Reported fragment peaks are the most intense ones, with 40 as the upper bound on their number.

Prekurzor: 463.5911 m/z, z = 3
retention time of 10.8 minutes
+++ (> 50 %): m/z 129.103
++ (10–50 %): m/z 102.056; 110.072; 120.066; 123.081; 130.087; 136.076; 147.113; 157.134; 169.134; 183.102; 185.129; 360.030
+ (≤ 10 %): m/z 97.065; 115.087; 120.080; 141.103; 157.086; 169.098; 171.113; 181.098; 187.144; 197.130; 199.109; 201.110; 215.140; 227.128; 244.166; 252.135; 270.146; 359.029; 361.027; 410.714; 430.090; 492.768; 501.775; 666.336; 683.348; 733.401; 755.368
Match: IKHADPAPTAAPVT - toss-up
Observed mass: 1387.751 Da
Marked peaks:
* 120.066 = y1 +T
* 733.401 = b7
* 501.775 = b10++ +PTA
* 102.056 = y1-H2O
* 492.768 = b10-H2O++
* 110.072 = Imm-H

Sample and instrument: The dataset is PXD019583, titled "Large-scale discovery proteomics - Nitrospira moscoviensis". Source species: Nitrospira moscoviensis. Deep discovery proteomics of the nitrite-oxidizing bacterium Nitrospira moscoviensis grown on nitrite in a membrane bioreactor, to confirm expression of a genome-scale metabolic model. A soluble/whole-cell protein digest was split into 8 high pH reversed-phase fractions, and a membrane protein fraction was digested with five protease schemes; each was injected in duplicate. Sample conditions: strain: M-1; genome: NZ_CP011801.1; material: cells; medium: NOB mineral salts medium with nitrite; setting: membrane bioreactor, steady state; extract: membrane protein fraction (DDM solubilised). Proteolysis: trypsin. Run on Q Exactive.